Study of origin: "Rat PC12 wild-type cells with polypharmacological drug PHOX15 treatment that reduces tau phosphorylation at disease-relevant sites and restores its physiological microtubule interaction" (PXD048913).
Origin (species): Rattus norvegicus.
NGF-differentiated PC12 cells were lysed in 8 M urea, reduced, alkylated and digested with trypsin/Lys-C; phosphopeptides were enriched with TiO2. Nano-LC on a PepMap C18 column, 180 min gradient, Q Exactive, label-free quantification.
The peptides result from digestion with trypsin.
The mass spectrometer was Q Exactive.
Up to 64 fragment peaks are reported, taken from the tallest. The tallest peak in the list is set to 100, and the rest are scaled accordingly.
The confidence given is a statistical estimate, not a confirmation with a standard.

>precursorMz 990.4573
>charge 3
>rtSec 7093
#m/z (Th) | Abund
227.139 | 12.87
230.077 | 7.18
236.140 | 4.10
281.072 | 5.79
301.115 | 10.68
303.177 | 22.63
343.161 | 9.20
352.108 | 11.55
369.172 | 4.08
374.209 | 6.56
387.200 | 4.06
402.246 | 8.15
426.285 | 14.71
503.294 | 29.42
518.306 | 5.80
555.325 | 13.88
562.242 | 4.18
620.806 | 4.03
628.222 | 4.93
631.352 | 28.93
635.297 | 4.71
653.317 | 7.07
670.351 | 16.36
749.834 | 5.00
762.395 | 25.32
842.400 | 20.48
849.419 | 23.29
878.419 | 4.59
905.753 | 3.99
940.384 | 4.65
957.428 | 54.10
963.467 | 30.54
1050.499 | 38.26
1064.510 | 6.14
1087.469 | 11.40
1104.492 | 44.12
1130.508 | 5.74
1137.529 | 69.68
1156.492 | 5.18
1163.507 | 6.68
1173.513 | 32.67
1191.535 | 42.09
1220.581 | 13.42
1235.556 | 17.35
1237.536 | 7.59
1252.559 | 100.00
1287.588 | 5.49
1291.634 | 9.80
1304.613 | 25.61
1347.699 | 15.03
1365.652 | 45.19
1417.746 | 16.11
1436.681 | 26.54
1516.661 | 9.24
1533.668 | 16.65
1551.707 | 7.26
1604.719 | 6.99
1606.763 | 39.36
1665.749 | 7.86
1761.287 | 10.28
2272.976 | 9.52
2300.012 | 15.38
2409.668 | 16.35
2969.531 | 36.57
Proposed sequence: (+43.01)-RLLEDGDDFSLNDALDSSNSMQTVQR [85%]
PTMs: carbamylation on the N-terminus; Elemental formula: C120H193N37O49S; Matched intensity: 71%; Backbone bonds with an ion: 21 of 25; Protein match: Keratin, type I cytoskeletal 18 (Krt18, Q5BJY9); Protein's organism: Rattus norvegicus; Precursor neutral mass: 2968.350 Da; Order not fixed by the main ion series: R1-L3, G6-D7, Q25-R26
Fragment annotation:
1252.559,y(11)+
1137.529,y(10)+
957.428,b(8)+
1365.652,y(12)+
1104.492,b(9)+
1191.535,b(10)+
1050.499,y(9)+
1173.513,b(10)-H2O+
963.467,y(8)+
503.294,y(4)+
631.352,y(5)+
1436.681,y(13)+
1304.613,b(11)+
762.395,y(6)+
849.419,y(7)+
303.177,y(2)+
842.400,b(7)+
670.351,b(5)+
2300.012,y(21)+
426.285,b(3)+
555.325,b(4)+
1087.469,b(9)-NH3+
301.115,int. NDA
1516.661,b(13)-NH3+
343.161,int. LND
402.246,y(3)+
1665.749,y(15)+
1551.707,y(14)+
230.077,int. ND
1604.719,b(14)+
1287.588,b(11)-NH3+